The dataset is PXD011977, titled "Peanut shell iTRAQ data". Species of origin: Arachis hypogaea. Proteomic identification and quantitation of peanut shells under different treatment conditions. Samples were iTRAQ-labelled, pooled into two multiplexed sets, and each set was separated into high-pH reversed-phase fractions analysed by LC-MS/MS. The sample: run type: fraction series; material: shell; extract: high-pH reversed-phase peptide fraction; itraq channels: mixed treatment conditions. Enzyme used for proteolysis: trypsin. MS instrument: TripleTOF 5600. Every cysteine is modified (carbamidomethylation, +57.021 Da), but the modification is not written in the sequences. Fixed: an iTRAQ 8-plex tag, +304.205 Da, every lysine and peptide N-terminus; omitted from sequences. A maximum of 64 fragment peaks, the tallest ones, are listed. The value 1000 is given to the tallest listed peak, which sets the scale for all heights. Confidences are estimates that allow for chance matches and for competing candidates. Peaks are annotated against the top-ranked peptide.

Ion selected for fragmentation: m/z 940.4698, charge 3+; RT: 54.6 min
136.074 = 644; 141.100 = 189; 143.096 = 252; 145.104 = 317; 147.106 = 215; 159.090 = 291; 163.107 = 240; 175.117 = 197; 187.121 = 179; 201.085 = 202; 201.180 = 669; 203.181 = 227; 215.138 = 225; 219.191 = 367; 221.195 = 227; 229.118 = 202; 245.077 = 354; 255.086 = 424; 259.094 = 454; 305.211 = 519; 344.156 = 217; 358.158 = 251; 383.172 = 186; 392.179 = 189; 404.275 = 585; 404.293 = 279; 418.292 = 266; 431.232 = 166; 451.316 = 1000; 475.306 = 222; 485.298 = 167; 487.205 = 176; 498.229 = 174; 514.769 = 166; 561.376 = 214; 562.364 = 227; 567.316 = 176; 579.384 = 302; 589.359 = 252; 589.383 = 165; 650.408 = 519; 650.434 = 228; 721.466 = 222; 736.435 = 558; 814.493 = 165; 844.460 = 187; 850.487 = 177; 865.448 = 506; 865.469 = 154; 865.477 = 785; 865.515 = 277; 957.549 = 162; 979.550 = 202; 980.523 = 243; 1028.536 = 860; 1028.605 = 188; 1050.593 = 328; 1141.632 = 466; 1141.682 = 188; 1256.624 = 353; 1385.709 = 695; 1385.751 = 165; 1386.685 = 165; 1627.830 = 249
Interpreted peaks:
* 451.316 = y1
* 579.384 = y2
* 650.408 = y3
* 850.487 = y5
* 979.550 = y6
* 1050.593 = y7
* 404.275 = b1
* 589.359 = b3
* 736.435 = b4
* 865.469 = b5
* 1028.536 = b6
* 1141.632 = b7
* 1256.624 = b8
* 1385.709 = b9
* 1627.830 = b11
* 561.376 = a3
* 358.158 = internal IDE
* 392.179 = internal YID
* 487.205 = internal DEIE
* 136.074 = Y immonium
* 305.211 = cleaved tag
Sequence: VANFEYIDEIEAAAEEAAQK
Est. probability: 99%
Modifications: only the fixed ones
Chemical formula: C111[13C]14H195N29[15N]2O42
Mass error: -21.6 ppm
Neutral mass: 2818.388 Da